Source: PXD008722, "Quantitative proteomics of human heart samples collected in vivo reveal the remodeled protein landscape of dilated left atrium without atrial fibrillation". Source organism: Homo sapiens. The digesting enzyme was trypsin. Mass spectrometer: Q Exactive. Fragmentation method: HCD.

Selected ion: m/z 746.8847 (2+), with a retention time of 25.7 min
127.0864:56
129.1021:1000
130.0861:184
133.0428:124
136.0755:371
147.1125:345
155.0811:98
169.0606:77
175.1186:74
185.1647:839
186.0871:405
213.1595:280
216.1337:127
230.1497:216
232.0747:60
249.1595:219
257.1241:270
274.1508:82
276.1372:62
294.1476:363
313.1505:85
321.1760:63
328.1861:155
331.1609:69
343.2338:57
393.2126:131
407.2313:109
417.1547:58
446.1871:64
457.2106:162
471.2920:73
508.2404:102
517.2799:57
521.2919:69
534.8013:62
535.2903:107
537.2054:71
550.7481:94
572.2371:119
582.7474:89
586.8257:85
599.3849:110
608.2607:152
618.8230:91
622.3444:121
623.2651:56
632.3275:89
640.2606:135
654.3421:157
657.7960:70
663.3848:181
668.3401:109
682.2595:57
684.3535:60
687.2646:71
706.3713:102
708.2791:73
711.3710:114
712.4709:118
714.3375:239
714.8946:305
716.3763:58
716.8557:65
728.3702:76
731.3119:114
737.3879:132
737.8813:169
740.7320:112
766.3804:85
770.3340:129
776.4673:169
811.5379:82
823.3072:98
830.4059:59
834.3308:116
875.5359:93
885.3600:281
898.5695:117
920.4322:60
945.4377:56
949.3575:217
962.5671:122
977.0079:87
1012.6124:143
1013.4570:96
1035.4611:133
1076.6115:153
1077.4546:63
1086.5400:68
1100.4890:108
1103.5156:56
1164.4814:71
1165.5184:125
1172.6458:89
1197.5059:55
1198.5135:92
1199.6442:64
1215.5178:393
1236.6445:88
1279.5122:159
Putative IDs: {"ANAC(cam)NSVIKQLM(ox)K": "almost certain"}
Mass error: +0.7 ppm
Intensity explained: 41%
Bond coverage: 12 of 12
Precursor neutral mass: 1491.755 Da
Annotated peaks:
147.11 → y1+
294.15 → y2+
407.23 → y3+
535.29 → y4+
663.38 → y5+
776.47 → y6+
875.54 → y7+
962.57 → y8+
1076.61 → y9+
1236.64 → y10+
618.82 → y10++
654.34 → y11++
711.37 → y12++
186.09 → b2+
257.12 → b3+
417.15 → b4+
1086.54 → b10+
129.10 → y1-H2O+
130.09 → y1-NH3+
230.15 → y2-CH4SO+
276.14 → y2-H2O+
343.23 → y3-CH4SO+
471.29 → y4-CH4SO+
517.28 → y4-H2O+
599.38 → y5-CH4SO+
712.47 → y6-CH4SO+
811.54 → y7-CH4SO+
898.57 → y8-CH4SO+
1012.61 → y9-CH4SO+
1172.65 → y10-CH4SO+
586.83 → y10-CH4SO++
622.34 → y11-CH4SO++
169.06 → b2-NH3+
737.88 → prec-H2O++
133.04 → C(cam) immonium